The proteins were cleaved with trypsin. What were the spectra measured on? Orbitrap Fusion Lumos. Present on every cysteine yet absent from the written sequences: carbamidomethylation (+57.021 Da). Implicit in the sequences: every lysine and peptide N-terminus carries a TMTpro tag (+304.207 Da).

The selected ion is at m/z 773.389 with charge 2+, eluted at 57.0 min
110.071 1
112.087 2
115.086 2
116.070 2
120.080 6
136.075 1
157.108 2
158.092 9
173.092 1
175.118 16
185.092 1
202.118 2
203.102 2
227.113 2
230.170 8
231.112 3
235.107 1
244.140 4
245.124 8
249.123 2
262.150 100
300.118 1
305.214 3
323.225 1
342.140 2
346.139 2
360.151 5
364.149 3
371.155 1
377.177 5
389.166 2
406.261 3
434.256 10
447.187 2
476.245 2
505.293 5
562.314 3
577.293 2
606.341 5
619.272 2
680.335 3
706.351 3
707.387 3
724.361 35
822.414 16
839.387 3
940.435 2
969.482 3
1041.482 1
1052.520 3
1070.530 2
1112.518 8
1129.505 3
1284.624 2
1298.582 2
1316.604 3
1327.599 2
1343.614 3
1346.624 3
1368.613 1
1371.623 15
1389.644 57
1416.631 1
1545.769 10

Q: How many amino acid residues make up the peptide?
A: Residue count: 11.

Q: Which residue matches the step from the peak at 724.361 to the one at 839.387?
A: Between the peaks lies a gap of 115.026, matching aspartate (D), for which the residue mass is 115.027.

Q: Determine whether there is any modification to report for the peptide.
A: None.

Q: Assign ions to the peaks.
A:
y1 175.118
y2 262.150
y3 377.177
y4 476.245
y5 577.293
y6 724.361
y7 839.387
y8 940.435
y9 1041.482
y10 1112.518
b1 434.256
b2 505.293
b3 606.341
b4 707.387
b5 822.414
b6 969.482
b7 1070.530
b9 1284.624
y1-H2O 157.108
y1-NH3 158.092
y2-H2O 244.140
y2-NH3 245.124
y3-NH3 360.151
y6-H2O 706.351
b7-H2O 1052.520
a1 406.261
parent 1545.769
int AT 173.092
int TT-H2O 185.092
int TT 203.102
int FT-H2O 231.112
int FT 249.123
int TDF-H2O 346.139
int TDF 364.149
int ATTD 389.166
imm R-NH3 112.087
imm F 120.080
whole tag 305.214

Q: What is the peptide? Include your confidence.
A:
* EATTDFTVDSR, near certain, 99%

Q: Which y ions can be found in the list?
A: y1, y2, y3, y4, y5, y6, y7, y8, y9 and y10.

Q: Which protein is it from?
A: Filamin-B (Flnb, Q80X90), residues 1246 to 1256.

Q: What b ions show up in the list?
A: b1, b2, b3, b4, b5, b6, b7 and b9.

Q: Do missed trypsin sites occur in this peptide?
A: Count: 0.